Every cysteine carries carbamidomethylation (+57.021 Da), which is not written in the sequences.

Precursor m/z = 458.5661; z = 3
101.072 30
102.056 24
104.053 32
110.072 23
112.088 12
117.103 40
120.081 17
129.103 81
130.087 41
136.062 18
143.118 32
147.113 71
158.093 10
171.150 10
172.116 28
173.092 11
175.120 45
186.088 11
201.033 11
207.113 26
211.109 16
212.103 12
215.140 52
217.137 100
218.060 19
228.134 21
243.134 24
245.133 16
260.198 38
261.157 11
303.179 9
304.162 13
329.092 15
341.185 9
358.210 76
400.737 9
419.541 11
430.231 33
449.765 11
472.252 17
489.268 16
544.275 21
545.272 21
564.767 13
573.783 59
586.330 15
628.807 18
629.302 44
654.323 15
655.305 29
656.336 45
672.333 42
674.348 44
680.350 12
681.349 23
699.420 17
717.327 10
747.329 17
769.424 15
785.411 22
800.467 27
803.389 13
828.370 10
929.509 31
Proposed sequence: VQGCETLRPGEK (99%)
PTMs: only the fixed ones | Formula: C56H96N18O20S | Error: -0.3 ppm | Backbone bonds with an ion: 8 of 11 | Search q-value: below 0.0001 | Protein: Semaphorin-4A (SEMA4A, Q9H3S1) | Species: Homo sapiens | Observed mass: 1372.676 Da | Order not shown by the fragments: V1-Q2, P9-E11
Ion assignments:
immonium Q 101.072
immonium E 102.056
immonium R-NH3 112.088
y1-H2O 129.103
y1-NH3 130.087
y1 147.113
b2-NH3 211.109
b2 228.134
y7++ 400.737
y4 430.231
y9++ 545.272
y10++ 573.783
y5 586.330
y11-H2O++ 628.807
y11-NH3++ 629.302
y6 699.420
y7 800.467
y8 929.509

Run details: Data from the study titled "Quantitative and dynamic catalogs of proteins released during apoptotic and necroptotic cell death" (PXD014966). Derived from Homo sapiens. Recorded for this sample: time: 7 h; method: label-free. Peptides were generated by digestion with trypsin. Fragmentation mode: HCD.